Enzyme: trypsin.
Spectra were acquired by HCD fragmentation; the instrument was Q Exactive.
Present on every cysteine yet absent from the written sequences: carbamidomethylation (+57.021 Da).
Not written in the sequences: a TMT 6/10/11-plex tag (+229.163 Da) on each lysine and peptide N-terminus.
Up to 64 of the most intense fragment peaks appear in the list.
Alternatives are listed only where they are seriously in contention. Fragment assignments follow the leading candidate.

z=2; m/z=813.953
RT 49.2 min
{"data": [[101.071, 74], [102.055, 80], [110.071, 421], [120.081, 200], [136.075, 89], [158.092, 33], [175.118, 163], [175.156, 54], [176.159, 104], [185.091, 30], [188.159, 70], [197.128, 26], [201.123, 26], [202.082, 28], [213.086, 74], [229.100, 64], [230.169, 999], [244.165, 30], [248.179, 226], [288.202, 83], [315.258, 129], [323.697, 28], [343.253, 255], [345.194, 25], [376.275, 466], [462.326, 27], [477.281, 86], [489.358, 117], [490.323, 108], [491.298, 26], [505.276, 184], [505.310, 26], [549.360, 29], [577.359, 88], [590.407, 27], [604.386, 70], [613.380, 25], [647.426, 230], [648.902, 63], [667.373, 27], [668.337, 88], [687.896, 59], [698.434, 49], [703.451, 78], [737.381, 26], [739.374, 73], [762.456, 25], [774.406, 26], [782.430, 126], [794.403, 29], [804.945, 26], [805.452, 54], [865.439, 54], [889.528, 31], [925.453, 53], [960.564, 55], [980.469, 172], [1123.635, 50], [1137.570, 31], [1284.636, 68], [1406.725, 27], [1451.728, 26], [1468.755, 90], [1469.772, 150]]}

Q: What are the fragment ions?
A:
mz,ion
376.275,y1
489.358,y2
590.407,y3
647.426,y4
762.456,y5
1137.570,y9
1284.636,y10
343.253,b1
490.323,b2
577.359,b3
737.381,b4
794.403,b5
865.439,b6
980.469,b7
315.258,a1
462.326,a2
549.360,a3
804.945,p-H2O^2+
120.081,imm. F
230.169,cleaved tag

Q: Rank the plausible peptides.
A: LFSCGADGTLK (99%)

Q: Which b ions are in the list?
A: b1, b2, b3, b4, b5, b6 and b7.

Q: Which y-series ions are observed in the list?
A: y1, y2, y3, y4, y5, y9 and y10.

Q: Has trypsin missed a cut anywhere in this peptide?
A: Count: 0.